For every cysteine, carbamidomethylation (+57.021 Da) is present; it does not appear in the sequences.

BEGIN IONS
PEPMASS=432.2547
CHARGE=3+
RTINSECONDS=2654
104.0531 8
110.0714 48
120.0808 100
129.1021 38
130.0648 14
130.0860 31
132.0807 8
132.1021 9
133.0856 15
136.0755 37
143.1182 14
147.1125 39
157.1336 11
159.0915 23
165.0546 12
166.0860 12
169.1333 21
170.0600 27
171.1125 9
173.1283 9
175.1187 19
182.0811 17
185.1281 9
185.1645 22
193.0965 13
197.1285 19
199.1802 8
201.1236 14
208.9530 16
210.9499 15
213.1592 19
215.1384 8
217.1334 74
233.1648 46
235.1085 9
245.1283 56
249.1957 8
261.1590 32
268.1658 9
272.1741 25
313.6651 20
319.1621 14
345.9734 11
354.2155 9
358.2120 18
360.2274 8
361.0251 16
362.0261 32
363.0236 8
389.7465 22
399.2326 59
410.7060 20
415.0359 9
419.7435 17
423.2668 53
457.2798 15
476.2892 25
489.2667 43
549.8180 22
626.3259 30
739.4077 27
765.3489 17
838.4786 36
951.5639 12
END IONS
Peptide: VPFIVLHGIGDK (99%)
Chemical formula: C62H99N15O15; Matched intensity: 44%; Cleavages seen: 9 of 11; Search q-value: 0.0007; Neutral mass: 1293.742 Da; Specificity: one end was not made by the enzyme
Matched peaks: imm(H) (110.0714) | imm(F) (120.0808) | y1-H2O (129.1021) | y1-NH3 (130.0860) | y1 (147.1125) | a2 (169.1333) | b2 (197.1285) | y6^2 (313.6651) | y3 (319.1621) | int. PFI (358.2120) | int. FIV (360.2274) | y11^3 (399.2326) | y8^2 (419.7435) | b4 (457.2798) | y9^2 (476.2892) | y5 (489.2667) | y10^2 (549.8180) | y6 (626.3259) | y7 (739.4077) | y8 (838.4786) | y9 (951.5639)

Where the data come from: The sample was sourced from Arabidopsis thaliana. Recorded for this sample: material: anthers; time: flower stage 12-15; genotype: QQS overexpression (35S:QQS-Flag); extract: anti-FLAG immunoprecipitation. The digestion used trypsin. Acquisition: HCD on LTQ.